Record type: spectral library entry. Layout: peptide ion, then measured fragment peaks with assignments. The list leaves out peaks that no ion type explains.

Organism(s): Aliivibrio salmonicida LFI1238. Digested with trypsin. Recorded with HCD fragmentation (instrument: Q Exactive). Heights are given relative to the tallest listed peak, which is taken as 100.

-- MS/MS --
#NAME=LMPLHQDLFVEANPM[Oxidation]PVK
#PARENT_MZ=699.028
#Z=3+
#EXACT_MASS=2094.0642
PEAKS
343.23	100 y3
217.14	96 a2
587.32	83 y5
837.45	49 y8-CH4SO
591.29	48 internal PLHQD
704.37	47 internal PLHQDL
523.32	45 y5-CH4SO
901.44	44 y8
147.11	41 y1
1095.57	37 b9
772.40	37 y7
948.50	34 b8
708.40	34 y7-CH4SO
936.52	24 y9-CH4SO
701.36	24 y6
245.13	23 b2
348.20	23 internal PLH
835.41	22 b7
1000.51	21 y9
637.37	20 y6-CH4SO
381.15	18 internal HQD
476.26	18 internal PLHQ
441.22	15 internal PM[Oxidation]PV
297.12	14 internal EAN-H2O
982.48	13 y17-H2O++
315.13	13 internal EAN
1083.58	13 y10-CH4SO
494.24	12 internal LHQD
Match probability: 0.99

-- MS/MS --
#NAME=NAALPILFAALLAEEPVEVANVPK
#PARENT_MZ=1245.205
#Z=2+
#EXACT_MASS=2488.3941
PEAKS
257.12	100 b3
186.09	64 b2
244.17	53 y2
1281.67	52 y12
324.23	43 internal LPI
952.55	37 y9
613.37	37 internal PILFAA
1394.75	34 y13
211.14	29 internal LP
370.21	28 b4
183.15	27 internal LP-CO
1210.63	26 y11
542.33	23 internal PILFA
326.17	22 internal EPV
528.31	22 y5
471.30	21 internal PILF
982.57	21 b10
229.13	19 a3
1578.88	19 y15
1081.59	18 y10
425.24	18 internal PVEV
1507.84	17 y14
1264.65	16 y12-NH3
610.32	15 internal PVEVAN
197.13	14 internal PV
580.35	14 b6
627.38	13 y6
1095.65	13 b11
1263.66	12 y12-H2O
403.23	12 internal LFAA
457.28	12 y4
563.32	12 b6-NH3
467.26	12 b5
1796.98	12 y17
1649.91	11 y16
756.43	11 y7
240.10	11 b3-NH3
965.54	10 b10-NH3
911.53	10 b9
285.16	10 internal VAN
353.18	9 b4-NH3
395.26	8 internal ALPI
Match probability: 0.99

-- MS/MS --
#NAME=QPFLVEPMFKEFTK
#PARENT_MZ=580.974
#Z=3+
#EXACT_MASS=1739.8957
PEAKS
120.08	100 imm(F)
514.27	46 y8++
233.16	30 internal FL-CO
129.10	30 y1-H2O
696.37	30 b6-H2O
1027.53	27 y8
209.09	26 b2-NH3
799.43	26 y6
208.11	24 b2-H2O
569.78	23 y9-H2O++
468.26	20 b4-H2O
201.12	18 internal VE-CO
261.16	18 internal FL
567.33	17 b5-H2O
147.11	16 y1
201.11	14 internal PM-CO
524.27	12 y4
652.37	12 y5
130.09	12 y1-NH3
229.12	12 internal VE
185.16	12 internal LV-CO
930.47	12 y7
229.10	11 internal PM
395.23	10 y3
213.16	9 internal LV
248.16	9 y2
276.17	8 internal FK
506.26	7 y4-H2O
356.16	7 b3-NH3
575.30	7 prec-H2O+++ iso1
924.46	7 b8-H2O
574.97	5 prec-H2O+++
405.21	5 internal FKE
355.18	5 b3-H2O
376.17	4 internal PMF
780.37	4 internal PMFKEF
1156.57	4 y9
633.31	4 internal PMFKE
504.26	3 internal PMFK
360.23	3 internal FLV
245.13	3 internal PF
1071.53	3 b9-H2O
469.24	3 b4-NH3
400.22	3 y6++
628.82	3 y10++ iso1
628.32	3 y10++
684.87	3 y11++
230.15	3 y2-H2O
Match probability: 0.99

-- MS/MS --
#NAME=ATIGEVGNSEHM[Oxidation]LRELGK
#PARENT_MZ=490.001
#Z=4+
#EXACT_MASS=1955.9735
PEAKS
693.84	100 y12++
661.84	72 y12-CH4SO++
743.38	69 y13++
145.10	62 a2
836.41	60 y15++
173.09	56 b2
711.88	53 y13-CH4SO++ iso1
711.38	49 y13-CH4SO++
804.41	46 y15-CH4SO++
147.11	36 y1
204.13	29 y2
300.16	26 internal IGE
268.17	21 b3-H2O
685.33	21 y12-NH3++
608.31	21 y10++
468.28	20 y8-CH4SO++
495.92	19 y13+++
500.27	17 y8++
576.31	17 y10-CH4SO++
665.33	15 y11++
798.48	14 y7-CH4SO
935.55	13 y8-CH4SO
155.08	13 b2-H2O
715.45	13 y6
317.22	12 y3
633.84	12 y11-CH4SO++ iso1
286.14	12 internal GEV
684.84	12 y12-H2O++
862.48	12 y7
602.36	11 y5
633.33	10 y11-CH4SO++
Match probability: 0.99

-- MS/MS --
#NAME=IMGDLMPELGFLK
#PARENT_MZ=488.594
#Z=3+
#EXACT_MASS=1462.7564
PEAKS
104.05	100 imm(M)
304.10	43 internal MGD
120.08	39 imm(F)
227.10	36 internal PE
803.46	35 y7
417.18	33 b4
147.11	31 y1
217.14	30 a2
402.24	26 y7++
577.37	26 y5
286.14	25 internal GDL
199.11	24 internal PE-CO
129.10	24 y1-H2O
389.18	22 a4
245.13	21 b2
130.09	20 y1-NH3
464.29	18 y4
318.18	16 internal LGF
260.20	13 y2
502.27	12 a5
340.19	12 internal PEL
706.41	12 y6
544.28	10 internal PELGF
530.26	9 b5
407.26	8 y3
397.21	7 internal PELG
688.40	6 y6-H2O
205.10	6 internal GF
143.12	5 internal LG-CO
102.06	4 imm(E)
171.11	4 internal LG
242.19	4 y2-H2O
657.36	4 internal PELGFL
177.10	4 internal GF-CO
Match probability: 0.99